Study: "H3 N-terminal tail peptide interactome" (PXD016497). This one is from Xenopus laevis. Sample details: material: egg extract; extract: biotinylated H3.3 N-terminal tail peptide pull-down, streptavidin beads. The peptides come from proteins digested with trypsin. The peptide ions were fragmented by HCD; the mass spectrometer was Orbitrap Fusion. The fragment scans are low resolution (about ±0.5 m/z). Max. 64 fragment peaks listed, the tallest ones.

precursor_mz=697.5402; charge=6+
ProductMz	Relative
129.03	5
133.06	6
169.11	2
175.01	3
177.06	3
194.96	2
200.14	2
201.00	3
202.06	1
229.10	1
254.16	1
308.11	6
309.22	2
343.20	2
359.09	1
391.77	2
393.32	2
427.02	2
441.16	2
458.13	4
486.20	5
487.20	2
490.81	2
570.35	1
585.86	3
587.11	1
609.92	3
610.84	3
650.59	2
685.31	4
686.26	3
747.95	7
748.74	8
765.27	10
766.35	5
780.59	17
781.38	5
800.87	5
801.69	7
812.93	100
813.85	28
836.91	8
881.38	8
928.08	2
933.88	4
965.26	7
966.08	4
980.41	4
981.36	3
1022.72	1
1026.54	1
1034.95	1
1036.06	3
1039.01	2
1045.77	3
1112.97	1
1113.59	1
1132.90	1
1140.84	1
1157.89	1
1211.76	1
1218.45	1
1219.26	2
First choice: AKPSSVDPVVPPIPMNDPPPGFRDILLREGPEGFAQAIR
ID confidence: 90%
PTMs: none | Calculated mass: 4179.1939 Da | Explained intensity: 50% | Backbone bonds with an ion: 8 of 38 | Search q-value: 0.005 | Precursor neutral mass: 4179.198 Da
Peak annotations: 175.01 [y1+], 391.77 [b8++], 441.16 [b9++], 685.31 [b7+], 765.27 [b8-NH3+], 766.35 [b8-NH3+ 13C], 780.59 [y21+++], 812.93 [y22+++], 881.38 [b9+], 965.26 [y26+++], 980.41 [b10+], 981.36 [b10+ 13C]